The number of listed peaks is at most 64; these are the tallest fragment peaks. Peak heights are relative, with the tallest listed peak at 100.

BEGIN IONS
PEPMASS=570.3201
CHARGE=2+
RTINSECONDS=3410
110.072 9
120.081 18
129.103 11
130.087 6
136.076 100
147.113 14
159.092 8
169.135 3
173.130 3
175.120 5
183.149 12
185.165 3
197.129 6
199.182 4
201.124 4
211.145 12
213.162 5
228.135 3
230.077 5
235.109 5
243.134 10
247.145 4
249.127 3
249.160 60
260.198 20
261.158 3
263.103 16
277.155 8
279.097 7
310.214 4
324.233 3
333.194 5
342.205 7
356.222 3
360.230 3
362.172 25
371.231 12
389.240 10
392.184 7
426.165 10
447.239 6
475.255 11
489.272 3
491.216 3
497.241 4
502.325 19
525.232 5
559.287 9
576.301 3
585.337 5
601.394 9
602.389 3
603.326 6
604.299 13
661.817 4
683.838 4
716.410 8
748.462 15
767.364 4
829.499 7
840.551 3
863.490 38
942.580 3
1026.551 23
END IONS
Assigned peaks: 136.076 (Imm-Y) | 249.160 (a2) | 863.490 (y7) | 362.172 (DFV internal) | 1026.551 (y8) | 260.198 (y2) | 502.325 (y4) | 120.081 (Imm-F) | 263.103 (DF internal) | 748.462 (y6) | 147.113 (y1) | 371.231 (y3-H2O) | 475.255 (DFVL internal) | 129.103 (y1-H2O) | 426.165 (YDF internal) | 389.240 (y3) | 243.134 (LE internal) | 601.394 (y5) | 277.155 (b2) | 342.205 (VLE internal) | 392.184 (b3) | 279.097 (YD internal) | 130.087 (y1-NH3) | 213.162 (VL internal) | 235.109 (DF-CO internal) | 525.232 (YDFV internal) | 247.145 (FV internal) | 489.272 (FVLE internal) | 185.165 (VL-CO internal) | 356.222 (LEL internal) | 360.230 (FVL internal)
Peptide call: IYDFVLELK - secure, 99%
PTMs: none; Chemical formula: C56H86N10O15; Bond coverage: 8 of 8; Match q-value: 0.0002; Measured neutral mass: 1138.626 Da
Probable co-eluting peptide: VPLILGVWGGK [z=2] - 197.129 (b2) | 261.158 (y3) | 310.214 (b3) | 447.239 (y4) | 603.326 (y6) | 716.410 (y7) | 829.499 (y8) | 942.580 (y9)

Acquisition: The protein sample was treated with trypsin for digestion. Fragmentation: HCD.